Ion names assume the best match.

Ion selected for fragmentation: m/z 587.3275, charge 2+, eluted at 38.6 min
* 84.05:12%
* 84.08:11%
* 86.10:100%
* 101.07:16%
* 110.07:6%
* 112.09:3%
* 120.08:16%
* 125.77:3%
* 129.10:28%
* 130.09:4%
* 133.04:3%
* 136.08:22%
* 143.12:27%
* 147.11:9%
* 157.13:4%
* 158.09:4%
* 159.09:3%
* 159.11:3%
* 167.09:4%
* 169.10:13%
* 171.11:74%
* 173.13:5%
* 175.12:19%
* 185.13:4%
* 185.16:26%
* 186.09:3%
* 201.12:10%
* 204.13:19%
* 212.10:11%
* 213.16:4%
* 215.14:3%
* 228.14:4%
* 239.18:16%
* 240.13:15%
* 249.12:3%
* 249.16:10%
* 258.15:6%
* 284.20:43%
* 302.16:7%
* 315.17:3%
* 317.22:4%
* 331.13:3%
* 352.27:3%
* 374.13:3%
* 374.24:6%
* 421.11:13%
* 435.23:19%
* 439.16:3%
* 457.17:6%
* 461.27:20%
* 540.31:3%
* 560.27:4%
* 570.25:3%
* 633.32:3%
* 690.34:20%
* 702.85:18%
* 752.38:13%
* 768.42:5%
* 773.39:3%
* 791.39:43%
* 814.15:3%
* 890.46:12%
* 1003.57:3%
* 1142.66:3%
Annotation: K-NH3 immonium 84.08; L/I immonium 86.10; y1-H2O 129.10; y1-NH3 130.09; a2 143.12; y1 147.11; int(AL-CO) 157.13; b2 171.11; int(VT-CO) 173.13; int(AL) 185.13; int(LV-CO) 185.16; int(VT) 201.12; y2 204.13; int(LV) 213.16; int(GIG) 228.14; int(VTG-H2O) 240.13; int(VTG) 258.15; b3 284.20; int(VTGG) 315.17; y3 317.22; int(TGGD) 331.13; y4 374.24; y5 461.27; y7 633.32; y8 690.34; y9-H2O 773.39; y9 791.39; y10 890.46
Leading candidate: VALVTGGDSGIGK (0.99)
Mods: none
Calculated monoisotopic mass: 1172.6401 Da
Precursor mass error: +0.3 ppm
Bond coverage: 10 of 12
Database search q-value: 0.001
Observed mass: 1172.640 Da
Residues the ladder does not order: V1-A2, G7-D8

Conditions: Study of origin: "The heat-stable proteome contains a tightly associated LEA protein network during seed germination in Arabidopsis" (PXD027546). The origin of the sample is Arabidopsis thaliana. Sample conditions: strain: Col-0; genotype: wild type; extract: heat-stable protein fraction. Cleavage enzyme: trypsin. Measured on Q Exactive HF (HCD).